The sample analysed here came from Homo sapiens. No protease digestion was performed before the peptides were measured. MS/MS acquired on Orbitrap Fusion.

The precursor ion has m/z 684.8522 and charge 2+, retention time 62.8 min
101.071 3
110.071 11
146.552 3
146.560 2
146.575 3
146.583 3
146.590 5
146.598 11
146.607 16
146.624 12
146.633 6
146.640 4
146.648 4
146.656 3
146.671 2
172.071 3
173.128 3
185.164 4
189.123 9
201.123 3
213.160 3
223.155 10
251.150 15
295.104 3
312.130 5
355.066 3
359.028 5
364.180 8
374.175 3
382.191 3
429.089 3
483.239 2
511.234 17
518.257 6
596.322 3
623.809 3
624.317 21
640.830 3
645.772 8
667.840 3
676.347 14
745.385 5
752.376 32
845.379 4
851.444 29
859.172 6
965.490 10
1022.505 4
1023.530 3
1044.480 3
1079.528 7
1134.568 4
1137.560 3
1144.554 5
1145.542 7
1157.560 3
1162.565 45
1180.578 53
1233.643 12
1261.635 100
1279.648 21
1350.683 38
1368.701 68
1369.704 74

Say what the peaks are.
y2 +VA = 189.12, y6 = 518.26, y8 +QV = 745.39, b2 +HL = 251.15, b3 +M = 382.19, b4 +E = 511.23, b5 +I = 624.32, b6 +Q = 752.38, b7 +V = 851.44, b8 +N = 965.49, b9 +G = 1022.51, b10 +G = 1079.53, b11 +T = 1180.58, b12 +V = 1279.65, b3-H2O = 364.18, b11-H2O = 1162.57, b12-H2O = 1261.64, a2 = 223.16, a4 = 483.24, a5 = 596.32, prec = 1368.70, int NG = 172.07, int TV-CO = 173.13, int TV = 201.12, int LME = 374.18, immonium Q = 101.07, immonium H = 110.07, prec isotope = 1369.70

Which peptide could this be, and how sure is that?
HLMEIQVNGGTVA, probability 0.99

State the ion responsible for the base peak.
At m/z 1261.635 the ion is b12-H2O, which denotes the first 12 residues (HLMEIQVNGGTV), charge 1+ after loss of water.

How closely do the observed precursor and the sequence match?
Theory gives m/z 684.8506; the error is then +2.3 ppm.

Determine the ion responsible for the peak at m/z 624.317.
You are looking at b5 at m/z 624.317, which corresponds to the first 5 residues (HLMEI), charge 1+.